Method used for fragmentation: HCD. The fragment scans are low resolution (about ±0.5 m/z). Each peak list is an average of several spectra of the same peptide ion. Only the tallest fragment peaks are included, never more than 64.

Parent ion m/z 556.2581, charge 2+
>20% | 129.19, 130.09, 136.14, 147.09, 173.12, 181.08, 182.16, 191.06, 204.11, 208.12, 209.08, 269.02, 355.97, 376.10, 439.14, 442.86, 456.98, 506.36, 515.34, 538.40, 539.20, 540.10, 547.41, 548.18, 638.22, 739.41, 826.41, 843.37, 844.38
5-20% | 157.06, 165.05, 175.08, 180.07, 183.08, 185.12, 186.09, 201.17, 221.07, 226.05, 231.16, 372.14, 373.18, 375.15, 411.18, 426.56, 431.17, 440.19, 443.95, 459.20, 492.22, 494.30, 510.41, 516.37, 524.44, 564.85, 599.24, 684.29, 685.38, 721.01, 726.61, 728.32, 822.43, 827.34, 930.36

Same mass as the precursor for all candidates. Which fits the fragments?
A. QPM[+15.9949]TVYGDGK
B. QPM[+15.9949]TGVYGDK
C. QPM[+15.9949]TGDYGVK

QPM[+15.9949]TVYGDGK, choice A. Count of matched b and y ions: 10 for A, 7 for B and 7 for C.

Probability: 99%
Fragment annotation: 204.11 y2 | 539.20 y5 | 547.41 p-H2O^2 | 376.10 y4 | 136.14 Y immonium | 208.12 b2-H2O | 540.10 y5 iso1 | 147.09 y1 | 739.41 y7 | 638.22 y6 | 186.09 y2-H2O | 373.18 b3 | 492.22 y9^2 | 226.05 b2